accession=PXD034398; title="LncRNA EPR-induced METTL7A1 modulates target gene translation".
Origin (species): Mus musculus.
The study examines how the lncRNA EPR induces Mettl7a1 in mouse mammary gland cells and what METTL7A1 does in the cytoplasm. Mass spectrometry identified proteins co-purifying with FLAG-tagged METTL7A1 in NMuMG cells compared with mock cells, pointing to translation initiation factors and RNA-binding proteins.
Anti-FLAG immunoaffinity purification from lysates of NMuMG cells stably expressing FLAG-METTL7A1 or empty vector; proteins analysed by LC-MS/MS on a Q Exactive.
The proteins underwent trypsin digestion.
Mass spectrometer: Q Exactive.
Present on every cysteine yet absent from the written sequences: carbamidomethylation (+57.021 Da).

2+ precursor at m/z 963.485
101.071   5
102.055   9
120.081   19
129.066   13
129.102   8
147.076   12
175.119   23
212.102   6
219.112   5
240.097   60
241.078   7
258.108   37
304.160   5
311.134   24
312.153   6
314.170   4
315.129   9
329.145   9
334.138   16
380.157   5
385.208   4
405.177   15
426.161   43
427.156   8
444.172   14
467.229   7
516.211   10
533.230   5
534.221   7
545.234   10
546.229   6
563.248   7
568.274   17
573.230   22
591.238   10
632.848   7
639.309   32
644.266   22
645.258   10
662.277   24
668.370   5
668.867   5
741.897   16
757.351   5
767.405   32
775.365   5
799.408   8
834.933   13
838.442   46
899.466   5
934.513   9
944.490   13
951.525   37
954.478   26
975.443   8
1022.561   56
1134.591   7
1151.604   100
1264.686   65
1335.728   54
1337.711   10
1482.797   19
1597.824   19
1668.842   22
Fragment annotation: 175.12 = y(1) +R, 304.16 = y(2) +E, 467.23 = y(3) +Y, 568.27 = y(4) +T, 639.31 = y(5) +A, 767.41 = y(6) +K, 838.44 = y(7) +A, 951.53 = y(8) +L, 1022.56 = y(9) +A, 1151.60 = y(10) +E, 1264.69 = y(11) +I, 632.85 = y(11)++, 1335.73 = y(12) +A, 668.37 = y(12)++, 1482.80 = y(13) +F, 741.90 = y(13)++, 1597.82 = y(14) +D, 799.41 = y(14)++, 1668.84 = y(15) +A, 834.93 = y(15)++, 258.11 = b(2) +EQ, 329.15 = b(3) +A, 444.17 = b(4) +D, 591.24 = b(5) +F, 662.28 = b(6) +A, 775.37 = b(7) +I, 975.44 = b(9) +EA, 240.10 = b(2)-H2O, 241.08 = b(2)-NH3, 311.13 = b(3)-H2O, 426.16 = b(4)-H2O, 573.23 = b(5)-H2O, 644.27 = b(6)-H2O, 645.26 = b(6)-NH3, 757.35 = b(7)-H2O, 102.06 = a(1), 563.25 = a(5), 954.48 = prec-H2O++, 219.11 = FA internal, 314.17 = AIE internal, 315.13 = QAD internal, 334.14 = ADF internal, 385.21 = AIEA internal, 405.18 = ADFA internal, 101.07 = imm(Q), 120.08 = imm(F), 668.87 = y(12)++ isotope
ID: EQADFAIEALAKATYER (0.50); or EQADFALEALAKATYER (0.50)
Mass alone cannot separate the I and L versions.